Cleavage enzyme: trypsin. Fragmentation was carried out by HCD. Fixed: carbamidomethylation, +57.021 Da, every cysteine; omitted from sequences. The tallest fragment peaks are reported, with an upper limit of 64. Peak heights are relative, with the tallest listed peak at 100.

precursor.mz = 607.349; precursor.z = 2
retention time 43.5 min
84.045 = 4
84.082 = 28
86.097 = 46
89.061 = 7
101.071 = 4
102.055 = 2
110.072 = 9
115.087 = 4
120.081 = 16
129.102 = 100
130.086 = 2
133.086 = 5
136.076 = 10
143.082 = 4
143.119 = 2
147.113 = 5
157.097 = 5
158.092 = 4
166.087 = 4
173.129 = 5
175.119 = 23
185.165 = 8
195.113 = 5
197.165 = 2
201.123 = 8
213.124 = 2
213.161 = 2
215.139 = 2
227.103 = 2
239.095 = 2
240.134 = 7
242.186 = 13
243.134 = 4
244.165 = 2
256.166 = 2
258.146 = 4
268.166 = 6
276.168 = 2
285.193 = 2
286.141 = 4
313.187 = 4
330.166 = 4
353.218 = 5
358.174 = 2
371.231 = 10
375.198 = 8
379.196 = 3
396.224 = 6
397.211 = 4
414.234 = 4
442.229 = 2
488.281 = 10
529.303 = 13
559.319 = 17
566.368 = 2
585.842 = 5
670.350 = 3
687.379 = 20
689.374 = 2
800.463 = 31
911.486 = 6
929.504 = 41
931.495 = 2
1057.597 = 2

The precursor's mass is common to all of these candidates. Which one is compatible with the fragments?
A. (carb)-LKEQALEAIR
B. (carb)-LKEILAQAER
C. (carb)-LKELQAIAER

Answer: C, (carb)-LKELQAIAER.

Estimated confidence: near certain
Peak identities:
mz,ion
84.045,imm E-H2O
84.082,imm K-NH3
86.097,imm L/I
101.071,imm Q
102.055,imm E
129.102,a1
157.097,b1
158.092,y1-NH3
175.119,y1
215.139,int EL-CO
240.134,int KE-H2O
243.134,int EL
256.166,int AIA
258.146,int KE
268.166,b2-NH3
285.193,b2
313.187,int LQA
353.218,int KEL-H2O
358.174,y3-NH3
371.231,int KEL
375.198,y3
396.224,b3-H2O
397.211,b3-NH3
414.234,b3
442.229,int ELQA
488.281,y4
529.303,y9^2
559.319,y5
670.350,y6-NH3
687.379,y6
800.463,y7
911.486,y8-H2O
929.504,y8
1057.597,y9